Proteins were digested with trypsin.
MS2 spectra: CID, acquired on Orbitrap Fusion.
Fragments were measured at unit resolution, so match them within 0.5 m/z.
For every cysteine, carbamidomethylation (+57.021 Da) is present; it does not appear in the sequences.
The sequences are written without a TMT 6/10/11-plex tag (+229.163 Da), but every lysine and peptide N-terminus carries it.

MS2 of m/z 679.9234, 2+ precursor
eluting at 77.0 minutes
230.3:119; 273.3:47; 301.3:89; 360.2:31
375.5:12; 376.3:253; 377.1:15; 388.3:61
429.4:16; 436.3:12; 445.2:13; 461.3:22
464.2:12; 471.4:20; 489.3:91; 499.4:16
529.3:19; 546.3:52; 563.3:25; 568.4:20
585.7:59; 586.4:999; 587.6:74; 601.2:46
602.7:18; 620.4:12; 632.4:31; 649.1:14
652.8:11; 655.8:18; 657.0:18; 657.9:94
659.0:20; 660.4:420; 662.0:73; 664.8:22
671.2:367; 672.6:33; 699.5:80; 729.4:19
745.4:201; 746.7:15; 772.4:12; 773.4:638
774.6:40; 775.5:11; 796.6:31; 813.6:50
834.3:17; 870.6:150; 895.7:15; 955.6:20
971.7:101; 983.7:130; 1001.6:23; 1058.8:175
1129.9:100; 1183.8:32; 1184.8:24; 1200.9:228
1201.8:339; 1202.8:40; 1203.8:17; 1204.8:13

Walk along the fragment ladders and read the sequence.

The precursor m/z of 679.9234 at charge 2+ translates to a neutral mass of 1357.832 Da.

Reading the y ions from the C-terminus, with water plus a proton (19.018) as the start:
y1 376.3: +357.3 = K(+229.16)
y3 586.4: +210.1 = maybe L/I + P; order not shown
y4 699.5: +113.1 = L/I
y5 813.6: +114.1 = N
y6 870.6: +57.0 = G
y7 971.7: +101.1 = T
y8 1058.8: +87.1 = S
From the last y ion to the intact peptide (MH+): 300.0 = A with the terminal +229.16

The b series is read from the N-terminus and starts from a proton (1.007):
b1 301.3: +300.3 = A with the terminal +229.16
b2 388.3: +87.0 = S
b4 546.3: +158.0 = maybe A + S, or G + T; order not shown
b5 660.4: +114.1 = N
b6 773.4: +113.0 = L/I
b8 983.7: +210.3 = maybe L/I + P; order not shown
Beyond the last b ion, up to the whole peptide (MH+, less water): 357.1 = K(+229.16)

Sequence with mass gaps: ASTGNL<gap 210.3>K. Leu and Ile weigh the same, so both are written L.

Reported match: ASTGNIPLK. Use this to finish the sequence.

The gap of 210.3 is PL, calculated 210.137.
The whole peptide comes to 1357.833 Da, against 1357.832 measured.

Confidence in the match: very high, 99%
Peak assignments:
273.3: a1
301.3: b1
360.2: a2
376.3: y1
388.3: b2
461.3: a3
489.3: b3 or y2
546.3: b4
568.4: y3-H2O
586.4: y3
632.4: a5
660.4: b5
671.2: precursor-H2O 2+
699.5: y4
745.4: a6
773.4: b6
774.6: b6 iso1
796.6: y5-NH3
813.6: y5
870.6: y6
955.6: a8
971.7: y7
983.7: b8
1058.8: y8